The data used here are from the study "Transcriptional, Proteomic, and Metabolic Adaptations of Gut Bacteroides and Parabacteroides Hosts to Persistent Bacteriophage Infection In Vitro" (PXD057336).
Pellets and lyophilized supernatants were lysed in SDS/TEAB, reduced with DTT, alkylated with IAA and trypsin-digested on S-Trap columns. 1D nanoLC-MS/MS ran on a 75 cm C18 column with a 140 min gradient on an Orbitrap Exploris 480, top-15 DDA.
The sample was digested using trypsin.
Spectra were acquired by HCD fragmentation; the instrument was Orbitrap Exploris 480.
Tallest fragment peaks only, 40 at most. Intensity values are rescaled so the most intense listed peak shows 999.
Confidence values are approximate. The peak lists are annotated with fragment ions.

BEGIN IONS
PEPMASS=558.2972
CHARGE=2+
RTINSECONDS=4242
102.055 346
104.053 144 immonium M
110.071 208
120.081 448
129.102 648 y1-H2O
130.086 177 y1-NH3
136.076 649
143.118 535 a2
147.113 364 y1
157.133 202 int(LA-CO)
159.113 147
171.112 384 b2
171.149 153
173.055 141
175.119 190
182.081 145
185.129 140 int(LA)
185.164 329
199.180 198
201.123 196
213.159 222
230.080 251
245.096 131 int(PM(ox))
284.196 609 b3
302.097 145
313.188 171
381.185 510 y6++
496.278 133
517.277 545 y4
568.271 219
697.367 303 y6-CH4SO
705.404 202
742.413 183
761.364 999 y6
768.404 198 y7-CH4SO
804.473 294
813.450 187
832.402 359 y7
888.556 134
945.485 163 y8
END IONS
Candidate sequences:
1. GLLAPM(ox)PWSK (prob. 0.99)
Molecular formula: C52H82N12O13S
Calculated monoisotopic mass: 1114.5845 Da
Intensity explained: 55%